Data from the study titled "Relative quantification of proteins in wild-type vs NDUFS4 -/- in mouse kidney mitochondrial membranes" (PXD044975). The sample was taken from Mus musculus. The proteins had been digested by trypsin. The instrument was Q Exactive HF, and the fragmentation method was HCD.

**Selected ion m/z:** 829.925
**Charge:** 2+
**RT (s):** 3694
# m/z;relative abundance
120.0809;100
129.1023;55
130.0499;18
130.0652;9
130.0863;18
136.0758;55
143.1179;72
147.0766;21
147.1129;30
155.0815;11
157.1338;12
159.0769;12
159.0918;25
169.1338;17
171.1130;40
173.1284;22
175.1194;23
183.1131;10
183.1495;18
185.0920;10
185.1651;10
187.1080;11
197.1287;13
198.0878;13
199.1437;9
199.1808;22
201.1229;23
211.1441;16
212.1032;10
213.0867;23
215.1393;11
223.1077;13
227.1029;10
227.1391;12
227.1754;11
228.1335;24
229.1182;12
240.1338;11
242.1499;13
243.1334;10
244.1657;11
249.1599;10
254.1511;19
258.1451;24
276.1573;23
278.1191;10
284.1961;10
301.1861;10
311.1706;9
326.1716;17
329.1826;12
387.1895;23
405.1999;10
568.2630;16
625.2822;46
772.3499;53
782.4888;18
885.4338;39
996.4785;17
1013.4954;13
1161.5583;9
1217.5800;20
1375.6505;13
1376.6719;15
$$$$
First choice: GLLGTGFQLFGYEEK
Confidence: confident
Mods: none
Elemental formula: C78H115N17O23
Calculated monoisotopic mass: 1657.8352 Da
Share of listed intensity explained: 56%
Cleavages seen: 11 of 14
Protein's organism: Mus musculus
Observed mass: 1657.835 Da
Termini: one end was not made by the enzyme
Residues the ladder does not order: G1-L2, G4-T5, G6-F7
Matched peaks: 120.0809 (imm(F)) | 129.1023 (y1-18) | 130.0863 (y1-17) | 136.0758 (imm(Y)) | 143.1179 (a2) | 147.1129 (y1) | 159.0769 (internal GT) | 171.1130 (b2) | 199.1808 (internal LL-28) | 227.1754 (internal LL) | 242.1499 (internal QL) | 258.1451 (y2-18) | 276.1573 (y2) | 284.1961 (b3) | 329.1826 (internal LGTG) | 387.1895 (y3-18) | 405.1999 (y3) | 568.2630 (y4) | 625.2822 (y5) | 772.3499 (y6) | 885.4338 (y7) | 1013.4954 (y8) | 1217.5800 (y10) | 1375.6505 (y12)